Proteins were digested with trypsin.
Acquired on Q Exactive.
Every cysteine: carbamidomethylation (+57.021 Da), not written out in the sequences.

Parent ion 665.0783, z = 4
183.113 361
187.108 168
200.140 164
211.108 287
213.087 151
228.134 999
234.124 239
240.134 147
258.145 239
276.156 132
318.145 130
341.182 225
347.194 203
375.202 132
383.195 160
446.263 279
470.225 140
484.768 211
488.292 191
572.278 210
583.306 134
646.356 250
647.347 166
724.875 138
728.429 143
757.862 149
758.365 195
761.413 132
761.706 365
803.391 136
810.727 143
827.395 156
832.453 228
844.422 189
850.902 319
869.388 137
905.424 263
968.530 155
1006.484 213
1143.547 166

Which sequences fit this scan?
LNFPDKEIWELEHTCALDVAEK
Reliability: secure
Other contenders: none found

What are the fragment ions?
200.140 a2 | 211.108 b2-NH3 | 213.087 internal-PD | 228.134 b2 | 258.145 y2-H2O | 276.156 y2 | 341.182 internal-PDK | 347.194 y3 | 375.202 b3 | 446.263 y4 | 470.225 internal-PDKE | 572.278 y10++ | 583.306 internal-PDKEI | 757.862 y13++ | 758.365 y13++ M+1 | 761.706 y19+++ | 810.727 y20+++ | 827.395 b7-NH3 | 844.422 b7 | 850.902 y14++ | 1006.484 y9 | 1143.547 y10

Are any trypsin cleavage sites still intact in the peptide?
1: after K6.

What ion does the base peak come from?
Identity of m/z 228.134: b2 - the first 2 residues (LN), charge 1+.

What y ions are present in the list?
y2, y3, y4, y9, y10, y13, y14, y19 and y20.